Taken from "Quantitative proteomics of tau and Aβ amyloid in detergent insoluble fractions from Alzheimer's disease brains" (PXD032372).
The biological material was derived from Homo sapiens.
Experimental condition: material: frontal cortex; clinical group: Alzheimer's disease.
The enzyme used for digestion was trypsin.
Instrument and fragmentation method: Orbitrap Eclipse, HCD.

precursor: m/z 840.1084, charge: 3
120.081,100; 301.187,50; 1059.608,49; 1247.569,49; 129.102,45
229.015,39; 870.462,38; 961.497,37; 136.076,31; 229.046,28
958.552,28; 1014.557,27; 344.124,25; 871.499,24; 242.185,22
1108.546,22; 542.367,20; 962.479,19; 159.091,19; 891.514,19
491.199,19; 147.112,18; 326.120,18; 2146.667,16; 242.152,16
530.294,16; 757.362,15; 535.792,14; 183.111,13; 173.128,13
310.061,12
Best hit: C[Pyro-carbamidomethyl]SLFPSLKDTDLVTSSELLKPGK
Chance of being right: 40%
Neutral mass: 2517.303 Da
Peak annotations:
m/z 120.081: F immonium
m/z 129.102: y1-H2O
m/z 147.112: y1
m/z 242.185: internal-LK
m/z 301.187: y3
m/z 326.120: b3-H2O
m/z 344.124: b3
m/z 491.199: b4
m/z 542.367: y5
m/z 958.552: y9
m/z 1014.557: y19++
m/z 1059.608: y10
m/z 1247.569: b11